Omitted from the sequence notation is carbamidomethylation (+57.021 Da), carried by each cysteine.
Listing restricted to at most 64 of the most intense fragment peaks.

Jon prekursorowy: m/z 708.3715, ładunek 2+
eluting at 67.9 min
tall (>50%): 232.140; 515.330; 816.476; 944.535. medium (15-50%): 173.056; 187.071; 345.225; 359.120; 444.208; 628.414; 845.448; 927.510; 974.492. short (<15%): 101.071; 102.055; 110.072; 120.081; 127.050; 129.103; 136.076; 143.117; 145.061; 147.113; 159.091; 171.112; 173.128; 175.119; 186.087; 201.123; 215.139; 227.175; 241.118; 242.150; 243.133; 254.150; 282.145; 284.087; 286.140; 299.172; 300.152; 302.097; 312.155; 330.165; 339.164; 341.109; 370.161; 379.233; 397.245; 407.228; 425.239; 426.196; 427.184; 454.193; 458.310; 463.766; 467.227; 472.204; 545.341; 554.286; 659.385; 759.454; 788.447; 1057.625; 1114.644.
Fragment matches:
y1 +R	175.12
y2 +G	232.14
y3 +L	345.23
y4 +I	458.31
y5 +G	515.33
y6 +I	628.41
y7 +M	759.45
y8 +G	816.48
y9 +Q	944.54
y10 +L	1057.63
y11 +G	1114.64
b2 +GD	173.06
b3 +E	302.10
b4 +G	359.12
b5 +L	472.20
y9-NH3	927.51
b3-H2O	284.09
b4-H2O	341.11
b5-H2O	454.19
a2	145.06
a5	444.21
internal GL-CO	143.12
internal GL	171.11
internal QG	186.09
internal EG	187.07
internal IL	227.18
internal LQ	242.15
internal GLQ	299.17
immonium Q	101.07
immonium E	102.06
Shortlist:
* GDEGLQGMIGILGR, probability 0.99
PTMs: none | Formula: C59H102N18O20S | Monoisotopic mass: 1414.7238 Da | Intensity explained: 66% | Cleavages seen: 12 of 13 | Protein: Collagen IV NC1 domain-containing protein (PSYICH_LOCUS9527, A0A9P0D3D8) | Position in protein: 102-115 | Protein's organism: Psylliodes chrysocephalus | Order not shown by the fragments: G1-D2

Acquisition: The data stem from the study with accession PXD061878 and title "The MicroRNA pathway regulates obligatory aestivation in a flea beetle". Sampled organism(s): Psylliodes chrysocephalus. Conditions of this sample: material: whole body, adult females (pool of 4). Digestion of the proteins employed trypsin. Spectra were recorded on Q Exactive using HCD fragmentation.